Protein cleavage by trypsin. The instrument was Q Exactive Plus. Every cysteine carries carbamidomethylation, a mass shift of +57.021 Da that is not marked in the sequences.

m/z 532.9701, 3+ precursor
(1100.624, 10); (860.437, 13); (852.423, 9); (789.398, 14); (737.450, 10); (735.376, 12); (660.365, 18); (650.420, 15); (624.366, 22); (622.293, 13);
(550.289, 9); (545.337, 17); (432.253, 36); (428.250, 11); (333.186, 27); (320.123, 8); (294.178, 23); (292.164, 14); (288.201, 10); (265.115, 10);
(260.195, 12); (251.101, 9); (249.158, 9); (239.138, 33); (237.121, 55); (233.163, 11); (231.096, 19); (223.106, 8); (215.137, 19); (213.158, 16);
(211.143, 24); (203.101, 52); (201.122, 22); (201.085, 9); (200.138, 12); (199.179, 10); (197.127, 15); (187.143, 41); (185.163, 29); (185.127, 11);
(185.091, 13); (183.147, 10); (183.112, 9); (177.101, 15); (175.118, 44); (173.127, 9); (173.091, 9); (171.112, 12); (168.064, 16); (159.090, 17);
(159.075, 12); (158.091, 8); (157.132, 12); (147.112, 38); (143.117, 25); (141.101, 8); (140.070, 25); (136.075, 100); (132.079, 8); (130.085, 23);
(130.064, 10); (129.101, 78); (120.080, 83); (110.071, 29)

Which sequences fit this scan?
#1 AKLDPVLAEDLVSAR | 0.99

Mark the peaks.
y_1-NH3: 158.091
y_1: 175.118
b_2-NH3: 183.112
b_2: 200.138
y_3: 333.186
b_4: 428.250
y_4: 432.253
y_5: 545.337
b_6: 624.366
y_6: 660.365
b_7: 737.450
y_7: 789.398
y_8: 860.437

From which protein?
Uncharacterized protein (PHATRDRAFT_46366, B7G0Z4), residues 249 to 263.